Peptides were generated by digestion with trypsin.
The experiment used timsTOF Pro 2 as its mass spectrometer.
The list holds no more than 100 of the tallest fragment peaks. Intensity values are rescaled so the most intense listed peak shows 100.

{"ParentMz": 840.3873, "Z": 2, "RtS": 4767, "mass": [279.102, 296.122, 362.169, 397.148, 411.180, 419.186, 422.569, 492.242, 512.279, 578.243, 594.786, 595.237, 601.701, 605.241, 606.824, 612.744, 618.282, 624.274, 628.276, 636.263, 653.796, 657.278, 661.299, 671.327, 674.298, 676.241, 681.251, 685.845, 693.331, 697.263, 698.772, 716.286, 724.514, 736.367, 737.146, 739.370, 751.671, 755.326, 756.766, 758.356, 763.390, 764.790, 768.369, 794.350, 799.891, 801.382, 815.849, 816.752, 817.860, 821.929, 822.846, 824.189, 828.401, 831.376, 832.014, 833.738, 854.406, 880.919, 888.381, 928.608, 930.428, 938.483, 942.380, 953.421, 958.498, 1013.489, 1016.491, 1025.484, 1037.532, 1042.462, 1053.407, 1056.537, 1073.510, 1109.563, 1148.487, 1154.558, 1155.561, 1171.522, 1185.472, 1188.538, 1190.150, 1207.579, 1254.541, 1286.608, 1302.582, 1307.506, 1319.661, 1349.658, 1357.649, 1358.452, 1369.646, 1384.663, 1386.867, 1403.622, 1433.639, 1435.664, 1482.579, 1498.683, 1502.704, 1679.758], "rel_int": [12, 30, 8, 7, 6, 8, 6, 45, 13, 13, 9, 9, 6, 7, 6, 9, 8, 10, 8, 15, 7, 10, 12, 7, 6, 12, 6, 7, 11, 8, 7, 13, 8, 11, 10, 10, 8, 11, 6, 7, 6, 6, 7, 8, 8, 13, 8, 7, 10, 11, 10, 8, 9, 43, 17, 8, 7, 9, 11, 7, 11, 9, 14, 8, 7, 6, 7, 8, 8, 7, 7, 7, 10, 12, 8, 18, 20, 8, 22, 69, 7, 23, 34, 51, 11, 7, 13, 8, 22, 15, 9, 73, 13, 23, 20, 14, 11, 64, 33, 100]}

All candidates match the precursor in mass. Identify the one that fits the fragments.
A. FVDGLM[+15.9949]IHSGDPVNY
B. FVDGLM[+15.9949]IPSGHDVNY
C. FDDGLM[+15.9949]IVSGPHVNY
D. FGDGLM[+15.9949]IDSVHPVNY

Option A: FVDGLM[+15.9949]IHSGDPVNY.

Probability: 99%
Peaks accounted for: {"y2": 296.122, "y4": 492.242, "y8": 888.381, "y10": 1148.487, "y13": 1433.639, "b3": 362.169, "b4": 419.186, "b9": 1016.491, "b10": 1073.510, "b11": 1188.538, "b13": 1384.663, "b14": 1498.683, "y2-NH3": 279.102, "y14-NH3^2+": 758.356, "b6-H2O": 661.299, "precursor-H2O^2+": 831.376, "precursor": 1679.758, "int. HSGD": 397.148}